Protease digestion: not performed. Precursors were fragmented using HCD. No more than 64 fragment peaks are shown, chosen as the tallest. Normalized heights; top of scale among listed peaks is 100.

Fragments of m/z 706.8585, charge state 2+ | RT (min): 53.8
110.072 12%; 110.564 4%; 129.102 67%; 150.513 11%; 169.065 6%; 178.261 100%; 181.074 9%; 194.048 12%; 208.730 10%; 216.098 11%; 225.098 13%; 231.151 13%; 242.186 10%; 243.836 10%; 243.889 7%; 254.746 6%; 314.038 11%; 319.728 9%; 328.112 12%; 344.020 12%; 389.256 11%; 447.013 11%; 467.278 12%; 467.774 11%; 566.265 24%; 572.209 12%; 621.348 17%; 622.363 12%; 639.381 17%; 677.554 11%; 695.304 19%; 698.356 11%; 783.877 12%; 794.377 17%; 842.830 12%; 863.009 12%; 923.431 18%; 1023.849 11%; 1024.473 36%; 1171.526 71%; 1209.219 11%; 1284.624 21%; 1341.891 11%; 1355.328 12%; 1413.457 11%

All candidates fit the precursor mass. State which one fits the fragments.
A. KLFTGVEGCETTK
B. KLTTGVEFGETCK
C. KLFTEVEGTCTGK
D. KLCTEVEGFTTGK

C. How many b and y ions match? 6 for A, 3 for B, 9 for C and 3 for D.

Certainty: 0.99
Interpreted peaks: 566.265 y6; 695.304 y7; 794.377 y8; 923.431 y9; 1024.473 y10; 1171.526 y11; 1284.624 y12; 242.186 b2; 389.256 b3; 129.102 y1-H2O; 698.356 p-NH3++